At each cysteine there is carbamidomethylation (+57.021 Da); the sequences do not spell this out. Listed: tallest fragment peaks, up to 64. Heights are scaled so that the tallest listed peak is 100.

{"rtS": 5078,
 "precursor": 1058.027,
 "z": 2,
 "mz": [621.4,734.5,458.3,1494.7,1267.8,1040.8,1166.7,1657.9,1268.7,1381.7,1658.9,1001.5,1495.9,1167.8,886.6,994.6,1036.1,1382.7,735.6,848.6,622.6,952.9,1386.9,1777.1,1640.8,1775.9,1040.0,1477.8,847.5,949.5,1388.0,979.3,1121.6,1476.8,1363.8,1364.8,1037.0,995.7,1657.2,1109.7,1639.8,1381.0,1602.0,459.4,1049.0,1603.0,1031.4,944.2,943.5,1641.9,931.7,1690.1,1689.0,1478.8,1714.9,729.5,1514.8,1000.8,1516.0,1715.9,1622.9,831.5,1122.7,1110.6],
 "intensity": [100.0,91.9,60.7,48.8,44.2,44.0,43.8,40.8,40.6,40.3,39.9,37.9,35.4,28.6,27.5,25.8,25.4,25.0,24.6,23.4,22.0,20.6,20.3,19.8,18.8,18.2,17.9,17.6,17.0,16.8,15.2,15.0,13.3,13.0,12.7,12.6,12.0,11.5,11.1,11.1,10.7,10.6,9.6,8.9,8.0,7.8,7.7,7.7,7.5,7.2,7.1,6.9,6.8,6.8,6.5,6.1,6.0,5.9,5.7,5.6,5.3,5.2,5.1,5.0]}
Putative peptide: NPQSSSQLTGDFIIYGPER[Label:13C(6)] 0.50
Precursor neutral mass: 2114.039 Da
Peak annotations:
1000.8,y8
1386.9,y12
1514.8,y13
1602.0,y14
1689.0,y15
1775.9,y16
952.9,y17^2+
1001.5,y18^2+
729.5,b7
943.5,b9
1049.0,p-H2O^2+
1388.0,y12 13C
1516.0,y13 13C
1603.0,y14 13C
1690.1,y15 13C
1777.1,y16 13C

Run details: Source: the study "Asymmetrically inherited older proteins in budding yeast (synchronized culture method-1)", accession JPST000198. The sample was sourced from Saccharomyces cerevisiae. The peptides come from proteins digested with trypsin. Mass spectrometer used: LTQ Orbitrap. Fragment masses are of low resolution, good to about 0.5 m/z.